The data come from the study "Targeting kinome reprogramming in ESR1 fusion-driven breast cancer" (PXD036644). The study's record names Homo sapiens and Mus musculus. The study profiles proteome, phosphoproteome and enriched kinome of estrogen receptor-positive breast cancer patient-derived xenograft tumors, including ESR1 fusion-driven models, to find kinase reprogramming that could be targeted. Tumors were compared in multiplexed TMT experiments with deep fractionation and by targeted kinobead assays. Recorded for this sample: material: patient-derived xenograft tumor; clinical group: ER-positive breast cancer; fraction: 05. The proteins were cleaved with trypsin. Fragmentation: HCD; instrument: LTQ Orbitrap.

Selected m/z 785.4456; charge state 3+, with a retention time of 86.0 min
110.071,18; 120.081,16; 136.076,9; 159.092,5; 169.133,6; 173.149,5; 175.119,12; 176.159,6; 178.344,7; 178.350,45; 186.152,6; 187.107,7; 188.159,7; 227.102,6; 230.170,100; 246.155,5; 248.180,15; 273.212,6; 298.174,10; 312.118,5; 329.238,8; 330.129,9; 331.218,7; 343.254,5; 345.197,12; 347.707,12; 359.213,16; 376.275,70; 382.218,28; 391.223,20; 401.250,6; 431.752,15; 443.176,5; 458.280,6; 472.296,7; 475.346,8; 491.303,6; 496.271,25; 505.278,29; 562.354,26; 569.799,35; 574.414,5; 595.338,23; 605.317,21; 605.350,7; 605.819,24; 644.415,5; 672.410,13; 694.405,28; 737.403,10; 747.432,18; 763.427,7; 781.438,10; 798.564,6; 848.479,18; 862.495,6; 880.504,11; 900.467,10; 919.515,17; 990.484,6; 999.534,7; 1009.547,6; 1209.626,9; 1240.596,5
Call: [TMT6plex]-Q[Deamidated]HVVSVEEALLATGQWK[TMT6plex]
How sure: good, 90%
Monoisotopic mass: 2353.3047 Da
Explained intensity: 69%
Bonds covered: 14 of 16
Protein match: Thrombospondin-1 (THBS1, P07996)
Position in protein: 138-154
Organism: Homo sapiens
Order taken from the database: G14-Q15
Interpreted peaks:
  110.071 imm H
  159.092 imm W
  187.107 int VS
  230.170 cleaved tag
  298.174 b3++
  312.118 int EEA-H2O
  330.129 int EEA
  331.218 a1
  347.707 b4++
  359.213 b1
  376.275 y1
  382.218 b5-H2O++
  391.223 b5++
  431.752 b6-H2O++
  496.271 b2
  505.278 b7++
  562.354 y2
  569.799 b8++
  595.338 b3
  605.317 b9++
  605.819 b9++ M+1
  694.405 b4
  747.432 y4
  763.427 b5-H2O
  781.438 b5
  848.479 y5
  862.495 b6-H2O
  880.504 b6
  919.515 y6
  1009.547 b7
  1209.626 b9